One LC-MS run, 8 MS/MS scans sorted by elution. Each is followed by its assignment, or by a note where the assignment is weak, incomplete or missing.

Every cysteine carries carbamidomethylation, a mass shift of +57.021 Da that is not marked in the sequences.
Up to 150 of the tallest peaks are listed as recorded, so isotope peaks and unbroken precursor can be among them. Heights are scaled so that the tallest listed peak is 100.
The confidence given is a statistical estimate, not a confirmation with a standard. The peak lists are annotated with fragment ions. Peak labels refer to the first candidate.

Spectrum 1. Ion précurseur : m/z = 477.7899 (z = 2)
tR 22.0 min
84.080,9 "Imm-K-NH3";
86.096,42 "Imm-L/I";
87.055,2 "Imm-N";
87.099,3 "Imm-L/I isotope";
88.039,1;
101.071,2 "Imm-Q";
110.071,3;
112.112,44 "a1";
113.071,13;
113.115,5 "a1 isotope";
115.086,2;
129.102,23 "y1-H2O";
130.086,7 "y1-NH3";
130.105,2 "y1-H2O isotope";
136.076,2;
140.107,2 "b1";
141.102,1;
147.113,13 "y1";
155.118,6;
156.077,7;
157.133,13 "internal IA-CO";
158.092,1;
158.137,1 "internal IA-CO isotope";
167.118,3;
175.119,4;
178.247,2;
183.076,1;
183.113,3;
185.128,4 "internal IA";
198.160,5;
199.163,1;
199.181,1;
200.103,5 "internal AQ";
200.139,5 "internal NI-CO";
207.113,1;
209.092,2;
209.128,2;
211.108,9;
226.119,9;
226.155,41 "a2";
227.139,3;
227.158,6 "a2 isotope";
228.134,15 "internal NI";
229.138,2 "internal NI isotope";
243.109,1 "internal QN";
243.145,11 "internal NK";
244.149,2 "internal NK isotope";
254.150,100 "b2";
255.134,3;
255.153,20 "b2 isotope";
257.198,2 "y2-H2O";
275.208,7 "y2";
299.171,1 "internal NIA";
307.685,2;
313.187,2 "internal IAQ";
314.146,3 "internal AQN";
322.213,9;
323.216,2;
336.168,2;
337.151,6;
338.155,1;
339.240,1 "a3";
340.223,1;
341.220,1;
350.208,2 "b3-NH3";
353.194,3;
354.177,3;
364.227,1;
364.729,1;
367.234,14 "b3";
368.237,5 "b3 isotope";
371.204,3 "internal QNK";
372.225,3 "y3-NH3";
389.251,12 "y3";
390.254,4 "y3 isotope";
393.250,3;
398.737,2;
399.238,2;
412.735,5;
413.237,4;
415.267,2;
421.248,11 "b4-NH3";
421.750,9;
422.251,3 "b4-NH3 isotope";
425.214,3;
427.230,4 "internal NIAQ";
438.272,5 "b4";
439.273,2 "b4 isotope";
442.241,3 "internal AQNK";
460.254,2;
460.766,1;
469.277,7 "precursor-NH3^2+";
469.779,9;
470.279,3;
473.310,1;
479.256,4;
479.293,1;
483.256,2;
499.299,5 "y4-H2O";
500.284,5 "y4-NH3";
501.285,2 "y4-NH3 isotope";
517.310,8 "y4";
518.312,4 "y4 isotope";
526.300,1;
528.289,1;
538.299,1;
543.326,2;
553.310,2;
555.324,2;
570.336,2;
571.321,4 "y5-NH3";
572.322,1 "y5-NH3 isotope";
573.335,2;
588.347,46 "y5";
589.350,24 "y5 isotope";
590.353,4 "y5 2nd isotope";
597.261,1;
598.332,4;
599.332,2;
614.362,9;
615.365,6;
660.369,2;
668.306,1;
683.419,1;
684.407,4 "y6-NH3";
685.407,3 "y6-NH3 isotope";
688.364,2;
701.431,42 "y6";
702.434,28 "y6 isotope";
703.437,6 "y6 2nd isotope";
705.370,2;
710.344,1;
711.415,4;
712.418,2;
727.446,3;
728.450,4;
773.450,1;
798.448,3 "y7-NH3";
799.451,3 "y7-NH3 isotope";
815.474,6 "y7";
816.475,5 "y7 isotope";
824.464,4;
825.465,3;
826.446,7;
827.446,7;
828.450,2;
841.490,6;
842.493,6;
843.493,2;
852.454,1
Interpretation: (+26.02)-INIAQNKK - more likely than not

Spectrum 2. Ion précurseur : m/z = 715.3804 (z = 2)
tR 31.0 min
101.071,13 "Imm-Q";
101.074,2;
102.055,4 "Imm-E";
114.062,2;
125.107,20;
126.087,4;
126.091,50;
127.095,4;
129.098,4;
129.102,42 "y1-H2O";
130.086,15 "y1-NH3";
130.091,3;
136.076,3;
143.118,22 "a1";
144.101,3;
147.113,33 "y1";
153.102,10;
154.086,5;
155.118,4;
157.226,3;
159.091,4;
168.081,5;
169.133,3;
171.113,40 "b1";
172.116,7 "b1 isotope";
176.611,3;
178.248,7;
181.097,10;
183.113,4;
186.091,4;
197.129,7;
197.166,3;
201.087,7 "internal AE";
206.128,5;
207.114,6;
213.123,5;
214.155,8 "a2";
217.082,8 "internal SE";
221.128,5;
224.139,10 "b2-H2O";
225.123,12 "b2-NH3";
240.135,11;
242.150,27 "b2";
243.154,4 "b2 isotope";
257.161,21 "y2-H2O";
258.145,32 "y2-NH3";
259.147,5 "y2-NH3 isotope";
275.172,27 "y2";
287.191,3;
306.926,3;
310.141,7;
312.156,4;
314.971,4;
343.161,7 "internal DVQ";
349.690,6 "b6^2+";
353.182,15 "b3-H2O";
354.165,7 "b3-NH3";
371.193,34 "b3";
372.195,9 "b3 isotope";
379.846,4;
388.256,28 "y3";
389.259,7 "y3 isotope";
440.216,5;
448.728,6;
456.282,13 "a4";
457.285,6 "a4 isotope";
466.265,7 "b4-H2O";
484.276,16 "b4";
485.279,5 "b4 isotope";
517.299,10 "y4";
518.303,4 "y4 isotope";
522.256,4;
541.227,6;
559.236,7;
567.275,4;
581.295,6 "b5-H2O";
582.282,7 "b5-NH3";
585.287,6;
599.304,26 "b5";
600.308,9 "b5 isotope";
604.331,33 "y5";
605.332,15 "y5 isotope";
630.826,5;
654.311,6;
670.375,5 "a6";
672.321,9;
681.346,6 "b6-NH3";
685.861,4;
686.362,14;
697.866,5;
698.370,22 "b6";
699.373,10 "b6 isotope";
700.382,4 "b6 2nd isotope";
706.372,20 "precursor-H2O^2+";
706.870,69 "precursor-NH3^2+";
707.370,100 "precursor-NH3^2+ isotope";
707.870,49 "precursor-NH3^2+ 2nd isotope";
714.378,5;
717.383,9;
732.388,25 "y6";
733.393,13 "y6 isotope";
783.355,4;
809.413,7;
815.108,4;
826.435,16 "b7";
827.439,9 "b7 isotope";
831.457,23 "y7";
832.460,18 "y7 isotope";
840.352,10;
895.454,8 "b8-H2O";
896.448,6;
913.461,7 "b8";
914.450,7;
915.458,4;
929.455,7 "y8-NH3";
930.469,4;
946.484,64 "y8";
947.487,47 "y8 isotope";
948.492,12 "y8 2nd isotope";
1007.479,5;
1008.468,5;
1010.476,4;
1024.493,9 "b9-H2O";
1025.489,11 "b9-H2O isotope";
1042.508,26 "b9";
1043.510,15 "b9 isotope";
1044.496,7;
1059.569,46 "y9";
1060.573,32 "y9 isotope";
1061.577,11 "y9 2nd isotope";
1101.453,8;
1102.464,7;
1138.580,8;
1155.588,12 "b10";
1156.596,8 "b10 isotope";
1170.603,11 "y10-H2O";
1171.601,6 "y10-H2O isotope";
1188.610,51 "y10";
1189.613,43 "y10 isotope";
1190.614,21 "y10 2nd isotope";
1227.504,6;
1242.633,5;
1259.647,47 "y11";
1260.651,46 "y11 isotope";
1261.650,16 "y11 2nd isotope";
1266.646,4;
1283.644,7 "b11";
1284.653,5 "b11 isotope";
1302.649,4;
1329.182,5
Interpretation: (+42.01)-KAEIDVQSELQK - highly likely

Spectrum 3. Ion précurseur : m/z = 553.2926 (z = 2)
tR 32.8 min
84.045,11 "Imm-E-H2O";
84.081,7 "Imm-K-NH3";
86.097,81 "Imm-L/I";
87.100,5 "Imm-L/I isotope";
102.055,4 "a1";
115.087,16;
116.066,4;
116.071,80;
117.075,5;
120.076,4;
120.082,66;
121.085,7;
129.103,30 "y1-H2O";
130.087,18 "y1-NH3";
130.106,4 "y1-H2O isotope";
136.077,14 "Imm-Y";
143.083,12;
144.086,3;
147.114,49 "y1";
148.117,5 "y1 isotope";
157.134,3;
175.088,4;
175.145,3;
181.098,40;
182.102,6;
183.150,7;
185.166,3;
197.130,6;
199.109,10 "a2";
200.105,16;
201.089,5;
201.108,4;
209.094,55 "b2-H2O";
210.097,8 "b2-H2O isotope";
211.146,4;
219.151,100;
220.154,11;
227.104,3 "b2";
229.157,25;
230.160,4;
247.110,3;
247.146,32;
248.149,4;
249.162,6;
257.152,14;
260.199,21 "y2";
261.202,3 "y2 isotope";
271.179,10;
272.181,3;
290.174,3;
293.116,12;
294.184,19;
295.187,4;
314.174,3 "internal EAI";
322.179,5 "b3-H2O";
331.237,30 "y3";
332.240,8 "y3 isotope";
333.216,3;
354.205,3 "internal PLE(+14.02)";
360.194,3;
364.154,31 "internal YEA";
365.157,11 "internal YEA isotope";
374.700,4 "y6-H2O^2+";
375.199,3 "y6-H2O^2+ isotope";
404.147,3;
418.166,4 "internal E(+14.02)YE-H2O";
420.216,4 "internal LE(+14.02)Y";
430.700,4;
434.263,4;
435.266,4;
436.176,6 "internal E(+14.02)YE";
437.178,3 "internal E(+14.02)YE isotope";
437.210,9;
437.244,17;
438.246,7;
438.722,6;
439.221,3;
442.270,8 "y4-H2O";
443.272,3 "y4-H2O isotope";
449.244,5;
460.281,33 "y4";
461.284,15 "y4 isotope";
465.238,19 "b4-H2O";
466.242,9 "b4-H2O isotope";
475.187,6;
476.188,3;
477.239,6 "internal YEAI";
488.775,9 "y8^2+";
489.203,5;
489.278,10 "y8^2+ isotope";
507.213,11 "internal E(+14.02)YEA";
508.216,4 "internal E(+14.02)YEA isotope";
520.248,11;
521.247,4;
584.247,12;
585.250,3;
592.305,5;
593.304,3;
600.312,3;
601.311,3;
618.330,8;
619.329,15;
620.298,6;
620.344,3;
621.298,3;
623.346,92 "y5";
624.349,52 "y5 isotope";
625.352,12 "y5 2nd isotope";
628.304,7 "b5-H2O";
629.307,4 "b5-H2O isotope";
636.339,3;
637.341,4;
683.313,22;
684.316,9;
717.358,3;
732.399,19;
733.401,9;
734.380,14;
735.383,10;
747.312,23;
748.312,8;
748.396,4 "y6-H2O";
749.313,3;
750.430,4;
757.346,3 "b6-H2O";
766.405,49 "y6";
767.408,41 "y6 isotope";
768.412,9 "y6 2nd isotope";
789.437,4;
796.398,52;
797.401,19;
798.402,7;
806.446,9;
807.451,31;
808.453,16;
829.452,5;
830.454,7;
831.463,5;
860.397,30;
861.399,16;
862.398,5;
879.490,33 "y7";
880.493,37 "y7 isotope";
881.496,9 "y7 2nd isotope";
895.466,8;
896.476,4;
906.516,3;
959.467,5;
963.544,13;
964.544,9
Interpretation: EPLE(+14.02)YEAIK - highly likely

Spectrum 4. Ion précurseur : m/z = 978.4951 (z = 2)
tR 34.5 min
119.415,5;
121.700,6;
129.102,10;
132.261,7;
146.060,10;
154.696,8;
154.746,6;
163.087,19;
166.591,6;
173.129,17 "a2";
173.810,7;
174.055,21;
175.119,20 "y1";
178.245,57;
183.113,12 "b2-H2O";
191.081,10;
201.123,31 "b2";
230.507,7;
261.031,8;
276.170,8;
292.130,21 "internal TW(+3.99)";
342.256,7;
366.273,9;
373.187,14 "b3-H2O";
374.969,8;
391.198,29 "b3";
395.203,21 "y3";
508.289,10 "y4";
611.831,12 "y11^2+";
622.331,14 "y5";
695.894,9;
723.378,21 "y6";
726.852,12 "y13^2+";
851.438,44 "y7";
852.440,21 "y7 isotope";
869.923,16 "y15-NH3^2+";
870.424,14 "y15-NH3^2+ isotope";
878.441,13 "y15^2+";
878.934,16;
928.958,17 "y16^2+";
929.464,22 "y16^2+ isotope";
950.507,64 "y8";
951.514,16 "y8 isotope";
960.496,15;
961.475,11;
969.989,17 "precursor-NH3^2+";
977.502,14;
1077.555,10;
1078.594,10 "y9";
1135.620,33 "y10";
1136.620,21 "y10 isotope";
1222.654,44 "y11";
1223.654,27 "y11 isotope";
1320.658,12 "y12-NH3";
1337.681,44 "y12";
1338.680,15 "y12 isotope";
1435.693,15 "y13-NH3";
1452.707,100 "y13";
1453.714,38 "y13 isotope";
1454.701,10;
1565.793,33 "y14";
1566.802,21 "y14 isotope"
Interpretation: VTW(+3.99)IDDSGKVQTNLGYR - highly likely

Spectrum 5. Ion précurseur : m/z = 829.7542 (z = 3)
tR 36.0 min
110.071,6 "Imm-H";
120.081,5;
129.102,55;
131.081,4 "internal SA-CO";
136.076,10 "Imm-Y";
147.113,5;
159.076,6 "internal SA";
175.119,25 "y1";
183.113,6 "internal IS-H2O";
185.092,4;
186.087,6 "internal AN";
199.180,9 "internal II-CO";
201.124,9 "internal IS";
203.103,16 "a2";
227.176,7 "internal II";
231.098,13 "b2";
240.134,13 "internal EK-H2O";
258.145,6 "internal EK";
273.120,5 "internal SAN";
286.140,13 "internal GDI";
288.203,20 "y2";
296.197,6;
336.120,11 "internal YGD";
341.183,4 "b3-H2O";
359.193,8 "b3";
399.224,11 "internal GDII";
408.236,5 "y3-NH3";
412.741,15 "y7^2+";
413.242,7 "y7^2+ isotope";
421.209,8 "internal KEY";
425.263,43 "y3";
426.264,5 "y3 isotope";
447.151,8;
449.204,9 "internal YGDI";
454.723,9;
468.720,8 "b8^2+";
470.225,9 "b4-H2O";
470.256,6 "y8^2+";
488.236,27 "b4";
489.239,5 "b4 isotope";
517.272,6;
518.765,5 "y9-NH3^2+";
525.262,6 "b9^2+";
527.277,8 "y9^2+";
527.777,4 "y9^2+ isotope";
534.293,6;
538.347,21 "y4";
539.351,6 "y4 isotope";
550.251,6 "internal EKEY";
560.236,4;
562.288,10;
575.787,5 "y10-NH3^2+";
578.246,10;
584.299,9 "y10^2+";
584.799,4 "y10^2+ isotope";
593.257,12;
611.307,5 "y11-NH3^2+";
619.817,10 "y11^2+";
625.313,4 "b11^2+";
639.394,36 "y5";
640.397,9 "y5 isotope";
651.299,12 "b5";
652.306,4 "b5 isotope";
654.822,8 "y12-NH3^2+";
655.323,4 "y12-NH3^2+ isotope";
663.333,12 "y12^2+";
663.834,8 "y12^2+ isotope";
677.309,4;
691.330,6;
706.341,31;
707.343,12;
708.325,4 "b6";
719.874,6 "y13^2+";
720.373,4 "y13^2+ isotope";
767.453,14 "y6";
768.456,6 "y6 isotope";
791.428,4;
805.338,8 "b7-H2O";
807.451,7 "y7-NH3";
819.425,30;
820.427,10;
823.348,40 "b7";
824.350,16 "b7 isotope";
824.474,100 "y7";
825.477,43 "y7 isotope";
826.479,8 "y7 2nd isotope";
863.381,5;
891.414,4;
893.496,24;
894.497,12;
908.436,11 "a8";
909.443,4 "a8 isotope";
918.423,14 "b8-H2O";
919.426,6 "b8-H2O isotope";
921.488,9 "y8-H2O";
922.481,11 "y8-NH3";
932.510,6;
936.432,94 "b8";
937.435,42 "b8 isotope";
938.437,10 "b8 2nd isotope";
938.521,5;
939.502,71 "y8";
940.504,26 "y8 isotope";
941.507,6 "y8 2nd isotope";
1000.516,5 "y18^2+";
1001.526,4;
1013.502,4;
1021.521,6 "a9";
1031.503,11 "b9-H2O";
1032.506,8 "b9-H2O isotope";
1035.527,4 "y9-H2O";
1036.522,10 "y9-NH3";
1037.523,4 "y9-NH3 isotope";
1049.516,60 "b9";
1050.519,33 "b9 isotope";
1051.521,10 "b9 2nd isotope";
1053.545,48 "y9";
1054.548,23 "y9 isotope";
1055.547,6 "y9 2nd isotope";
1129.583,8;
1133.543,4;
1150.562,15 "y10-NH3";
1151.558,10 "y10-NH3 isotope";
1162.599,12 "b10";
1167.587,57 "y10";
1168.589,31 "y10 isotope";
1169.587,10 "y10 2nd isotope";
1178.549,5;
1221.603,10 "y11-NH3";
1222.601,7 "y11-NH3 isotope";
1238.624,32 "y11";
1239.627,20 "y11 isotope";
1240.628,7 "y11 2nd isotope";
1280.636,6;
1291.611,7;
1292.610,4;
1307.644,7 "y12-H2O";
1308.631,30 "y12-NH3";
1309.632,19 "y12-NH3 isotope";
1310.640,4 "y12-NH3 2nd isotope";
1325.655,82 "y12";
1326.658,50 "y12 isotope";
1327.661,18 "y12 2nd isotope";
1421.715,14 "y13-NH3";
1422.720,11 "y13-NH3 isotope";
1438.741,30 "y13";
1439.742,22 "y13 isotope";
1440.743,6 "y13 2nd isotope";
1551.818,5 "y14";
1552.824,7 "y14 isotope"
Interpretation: TEKEYGDIIISANNN(+0.98)GQTLHLR - almost certain

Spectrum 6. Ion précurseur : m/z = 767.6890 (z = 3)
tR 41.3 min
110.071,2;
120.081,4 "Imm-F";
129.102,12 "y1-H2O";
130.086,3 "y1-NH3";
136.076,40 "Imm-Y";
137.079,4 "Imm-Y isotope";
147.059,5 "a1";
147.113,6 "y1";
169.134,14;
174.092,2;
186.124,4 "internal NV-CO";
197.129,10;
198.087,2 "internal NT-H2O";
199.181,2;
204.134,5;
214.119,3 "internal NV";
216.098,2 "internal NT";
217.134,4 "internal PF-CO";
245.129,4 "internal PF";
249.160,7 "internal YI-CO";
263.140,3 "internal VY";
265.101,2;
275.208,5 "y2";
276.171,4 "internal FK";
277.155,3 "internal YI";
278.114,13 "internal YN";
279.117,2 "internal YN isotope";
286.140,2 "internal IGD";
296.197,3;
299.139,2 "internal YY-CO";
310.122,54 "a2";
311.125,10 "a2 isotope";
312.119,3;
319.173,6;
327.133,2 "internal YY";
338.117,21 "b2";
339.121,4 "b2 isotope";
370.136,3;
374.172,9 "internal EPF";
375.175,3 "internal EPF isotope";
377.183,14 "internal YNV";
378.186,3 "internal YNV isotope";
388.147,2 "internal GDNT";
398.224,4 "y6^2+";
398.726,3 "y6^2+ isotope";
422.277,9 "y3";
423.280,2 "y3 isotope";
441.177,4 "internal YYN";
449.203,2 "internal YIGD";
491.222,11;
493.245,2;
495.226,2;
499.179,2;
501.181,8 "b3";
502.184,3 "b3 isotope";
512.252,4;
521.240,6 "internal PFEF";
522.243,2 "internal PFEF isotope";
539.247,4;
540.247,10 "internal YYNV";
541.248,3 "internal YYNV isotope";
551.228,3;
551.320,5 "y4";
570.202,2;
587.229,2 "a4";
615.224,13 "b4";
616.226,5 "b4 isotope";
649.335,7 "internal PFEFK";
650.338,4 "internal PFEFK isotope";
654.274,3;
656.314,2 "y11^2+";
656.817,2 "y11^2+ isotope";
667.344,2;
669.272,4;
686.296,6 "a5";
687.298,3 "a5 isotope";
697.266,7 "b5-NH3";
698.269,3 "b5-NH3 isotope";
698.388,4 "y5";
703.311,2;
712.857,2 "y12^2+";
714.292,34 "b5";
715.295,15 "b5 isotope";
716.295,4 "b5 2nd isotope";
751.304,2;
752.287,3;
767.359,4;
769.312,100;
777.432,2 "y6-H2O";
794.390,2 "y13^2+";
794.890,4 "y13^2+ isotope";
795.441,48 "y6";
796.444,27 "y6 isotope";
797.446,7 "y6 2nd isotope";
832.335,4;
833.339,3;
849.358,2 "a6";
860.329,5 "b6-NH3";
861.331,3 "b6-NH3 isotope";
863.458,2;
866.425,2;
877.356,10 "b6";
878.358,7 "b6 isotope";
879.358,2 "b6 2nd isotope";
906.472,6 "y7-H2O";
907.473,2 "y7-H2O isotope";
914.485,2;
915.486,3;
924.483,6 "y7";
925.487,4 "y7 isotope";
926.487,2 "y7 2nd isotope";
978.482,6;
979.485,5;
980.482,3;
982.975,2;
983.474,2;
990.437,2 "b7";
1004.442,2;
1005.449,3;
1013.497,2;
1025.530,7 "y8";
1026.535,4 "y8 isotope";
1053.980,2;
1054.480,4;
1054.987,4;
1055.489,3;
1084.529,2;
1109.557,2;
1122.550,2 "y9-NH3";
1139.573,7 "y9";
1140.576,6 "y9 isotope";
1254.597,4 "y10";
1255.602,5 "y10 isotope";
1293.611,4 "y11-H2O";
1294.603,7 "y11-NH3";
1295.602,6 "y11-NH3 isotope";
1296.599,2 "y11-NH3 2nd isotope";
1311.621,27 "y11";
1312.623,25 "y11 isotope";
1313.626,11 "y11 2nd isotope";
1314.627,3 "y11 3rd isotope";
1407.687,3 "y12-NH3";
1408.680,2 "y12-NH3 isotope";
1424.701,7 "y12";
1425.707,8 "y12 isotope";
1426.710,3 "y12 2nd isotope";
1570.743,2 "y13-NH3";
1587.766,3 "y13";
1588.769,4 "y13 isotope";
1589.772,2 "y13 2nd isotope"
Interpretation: (+43.01)-MYYNVYIGDNTEPFEFKK - highly likely

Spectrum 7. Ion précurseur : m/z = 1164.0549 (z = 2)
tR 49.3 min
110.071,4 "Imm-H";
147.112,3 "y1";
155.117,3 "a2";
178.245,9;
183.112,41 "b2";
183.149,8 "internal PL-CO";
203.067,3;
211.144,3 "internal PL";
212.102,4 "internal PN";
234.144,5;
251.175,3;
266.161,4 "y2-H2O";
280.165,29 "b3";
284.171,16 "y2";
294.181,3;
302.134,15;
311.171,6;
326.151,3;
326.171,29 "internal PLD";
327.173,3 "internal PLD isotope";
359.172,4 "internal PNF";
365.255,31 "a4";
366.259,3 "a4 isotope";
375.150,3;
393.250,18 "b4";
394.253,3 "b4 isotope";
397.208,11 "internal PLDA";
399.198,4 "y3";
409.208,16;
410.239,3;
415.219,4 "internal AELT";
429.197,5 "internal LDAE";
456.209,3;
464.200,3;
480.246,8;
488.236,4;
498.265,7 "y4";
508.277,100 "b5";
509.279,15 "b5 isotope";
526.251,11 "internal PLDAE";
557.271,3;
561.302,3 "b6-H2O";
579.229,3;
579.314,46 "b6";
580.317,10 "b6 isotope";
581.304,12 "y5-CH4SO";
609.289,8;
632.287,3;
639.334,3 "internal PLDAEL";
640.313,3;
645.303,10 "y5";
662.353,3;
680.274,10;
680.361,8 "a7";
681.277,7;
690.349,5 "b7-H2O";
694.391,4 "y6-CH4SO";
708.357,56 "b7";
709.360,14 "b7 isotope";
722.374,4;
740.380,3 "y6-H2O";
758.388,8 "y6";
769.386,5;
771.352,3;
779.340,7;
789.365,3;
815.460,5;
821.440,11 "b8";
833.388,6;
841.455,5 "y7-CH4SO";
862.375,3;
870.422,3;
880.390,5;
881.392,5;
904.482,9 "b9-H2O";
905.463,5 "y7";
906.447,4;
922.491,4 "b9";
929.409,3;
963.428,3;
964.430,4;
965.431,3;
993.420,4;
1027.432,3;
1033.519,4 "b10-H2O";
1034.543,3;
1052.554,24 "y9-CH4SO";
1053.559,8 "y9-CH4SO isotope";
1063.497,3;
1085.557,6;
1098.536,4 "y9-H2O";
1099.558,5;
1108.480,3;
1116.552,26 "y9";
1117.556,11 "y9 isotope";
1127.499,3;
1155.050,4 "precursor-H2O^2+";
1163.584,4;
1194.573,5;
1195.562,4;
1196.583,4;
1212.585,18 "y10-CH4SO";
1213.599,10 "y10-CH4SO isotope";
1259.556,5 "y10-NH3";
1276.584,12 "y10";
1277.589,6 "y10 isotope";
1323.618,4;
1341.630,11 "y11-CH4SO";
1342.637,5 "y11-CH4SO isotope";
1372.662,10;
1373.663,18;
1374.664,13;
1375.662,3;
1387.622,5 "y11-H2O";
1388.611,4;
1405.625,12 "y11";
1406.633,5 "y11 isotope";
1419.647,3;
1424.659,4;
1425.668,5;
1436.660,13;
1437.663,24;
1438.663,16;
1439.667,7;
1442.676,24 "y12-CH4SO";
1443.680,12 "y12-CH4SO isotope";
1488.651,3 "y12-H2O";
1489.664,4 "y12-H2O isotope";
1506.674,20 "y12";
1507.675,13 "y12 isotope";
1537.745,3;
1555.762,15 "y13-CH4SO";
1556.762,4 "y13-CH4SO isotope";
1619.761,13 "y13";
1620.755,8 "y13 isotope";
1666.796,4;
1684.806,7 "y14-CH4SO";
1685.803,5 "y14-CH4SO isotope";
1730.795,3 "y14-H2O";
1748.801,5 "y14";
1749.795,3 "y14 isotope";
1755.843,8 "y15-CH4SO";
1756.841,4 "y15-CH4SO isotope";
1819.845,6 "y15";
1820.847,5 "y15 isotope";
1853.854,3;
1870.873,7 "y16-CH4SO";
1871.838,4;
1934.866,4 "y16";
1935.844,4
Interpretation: (+26.02)-VGPLDAELTECPNFLM(+15.99)VDHK - highly likely

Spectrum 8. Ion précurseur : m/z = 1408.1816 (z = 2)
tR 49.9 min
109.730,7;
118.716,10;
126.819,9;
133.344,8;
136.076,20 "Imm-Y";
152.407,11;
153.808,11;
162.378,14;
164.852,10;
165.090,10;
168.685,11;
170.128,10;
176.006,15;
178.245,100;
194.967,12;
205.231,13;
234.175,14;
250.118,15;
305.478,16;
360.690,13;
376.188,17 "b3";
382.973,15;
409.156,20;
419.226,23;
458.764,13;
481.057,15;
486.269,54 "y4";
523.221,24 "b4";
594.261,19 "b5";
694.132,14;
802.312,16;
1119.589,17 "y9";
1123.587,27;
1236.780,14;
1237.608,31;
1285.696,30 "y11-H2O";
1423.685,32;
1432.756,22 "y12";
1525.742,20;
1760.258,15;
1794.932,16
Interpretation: (+42.01)-GLYM(+15.99)AAGAAFDSGIEAIKYDNLPNQK - about even

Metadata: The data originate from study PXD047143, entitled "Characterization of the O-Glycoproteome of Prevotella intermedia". Sample species: Prevotella intermedia ATCC 25611 = DSM 20706. The sample: strain: ATCC 25611. Enzyme used for proteolysis: trypsin. Instrument of acquisition: Orbitrap Fusion Lumos.